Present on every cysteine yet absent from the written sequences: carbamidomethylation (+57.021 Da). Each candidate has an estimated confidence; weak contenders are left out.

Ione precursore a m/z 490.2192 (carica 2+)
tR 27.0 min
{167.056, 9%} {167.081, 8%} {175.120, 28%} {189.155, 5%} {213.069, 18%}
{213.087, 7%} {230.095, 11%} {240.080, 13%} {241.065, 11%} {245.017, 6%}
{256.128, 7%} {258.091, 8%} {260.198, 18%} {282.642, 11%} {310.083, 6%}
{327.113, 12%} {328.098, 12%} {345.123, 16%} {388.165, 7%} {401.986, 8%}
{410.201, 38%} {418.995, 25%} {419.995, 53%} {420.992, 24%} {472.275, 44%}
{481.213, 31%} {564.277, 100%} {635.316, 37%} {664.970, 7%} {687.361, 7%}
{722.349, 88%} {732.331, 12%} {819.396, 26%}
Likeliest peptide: CPSAPYER (99%)
Mods: only the fixed ones; Monoisotopic mass: 978.4229 Da; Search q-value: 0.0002; From protein: Sulfide dehydrogenase, flavoprotein subunit (fccB', O66600); Measured neutral mass: 978.424 Da
Ion assignments:
| m/z | ion |
|---|---|
| 175.12 | y1 |
| 230.10 | a2 |
| 240.08 | b2-18 |
| 256.13 | int PSA |
| 258.09 | b2 |
| 282.64 | y4^2 |
| 327.11 | b3-18 |
| 345.12 | b3 |
| 410.20 | y7^2 |
| 481.21 | precursor-18^2 |
| 564.28 | y4 |
| 635.32 | y5 |
| 722.35 | y6 |
| 819.40 | y7 |

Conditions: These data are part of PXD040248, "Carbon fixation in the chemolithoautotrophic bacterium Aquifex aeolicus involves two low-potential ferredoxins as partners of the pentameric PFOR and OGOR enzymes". Organism of origin: Aquifex aeolicus. Recorded for this sample: strain: VF5; material: cells; medium: SME mineral medium with H2/CO2 and thiosulfate; time: late exponential phase; extract: soluble fraction. Digestion protease: trypsin. Instrument = Q Exactive; fragmentation = HCD.